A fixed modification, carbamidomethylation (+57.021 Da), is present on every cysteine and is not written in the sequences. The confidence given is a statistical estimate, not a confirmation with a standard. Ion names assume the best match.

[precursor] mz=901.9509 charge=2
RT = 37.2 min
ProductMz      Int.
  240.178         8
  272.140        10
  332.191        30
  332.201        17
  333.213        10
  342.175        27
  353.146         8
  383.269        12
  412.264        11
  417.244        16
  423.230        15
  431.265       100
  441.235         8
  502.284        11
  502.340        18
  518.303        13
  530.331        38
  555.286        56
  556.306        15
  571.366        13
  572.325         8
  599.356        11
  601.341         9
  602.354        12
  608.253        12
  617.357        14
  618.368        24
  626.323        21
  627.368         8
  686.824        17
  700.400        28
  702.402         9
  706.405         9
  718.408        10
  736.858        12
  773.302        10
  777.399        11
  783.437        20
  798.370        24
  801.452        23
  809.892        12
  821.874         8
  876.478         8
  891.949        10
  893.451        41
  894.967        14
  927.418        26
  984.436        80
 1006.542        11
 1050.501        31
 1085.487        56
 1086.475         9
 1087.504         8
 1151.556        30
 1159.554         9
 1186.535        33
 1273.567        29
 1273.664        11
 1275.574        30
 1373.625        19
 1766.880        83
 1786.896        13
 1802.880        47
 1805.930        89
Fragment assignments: b3 at 332.201, b4 at 431.265, a5 at 502.340, b5 at 530.331, y5 at 555.286, b6-H2O at 599.356, b6 at 617.357, y6 at 626.323, y14(2+) at 686.824, b7-H2O at 700.400, b7 at 718.408, y8 at 798.370, b8-H2O at 801.452, y16(2+) at 809.892, b9 at 876.478, precursor-NH3(2+) at 893.451, y9 at 927.418, y10 at 984.436, y11 at 1085.487, b12-H2O at 1159.554, y12 at 1186.535, y13 at 1273.567, precursor at 1802.880
Shortlist:
- ALFVVSTTGEGDAPDPAR - 0.99
Modifications: none
Calculated mass: 1801.8846 Da
Mass error: +1.4 ppm
Explained intensity: 50%
Backbone bonds with an ion: 11 of 17
Protein: NADPH--hemoprotein reductase (CCNA_03159, A0A0H3CBK6)
Organism: Caulobacter vibrioides
Observed mass: 1801.887 Da
Residues whose order the peaks leave open: A1-L2, G11-D12, P14-R18

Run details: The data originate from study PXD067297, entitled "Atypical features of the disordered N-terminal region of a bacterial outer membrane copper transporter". The origin of the sample is Caulobacter vibrioides NA1000. The sample: strain: NA1000; medium: PYE. Proteins were digested with trypsin. Acquired on timsTOF Pro.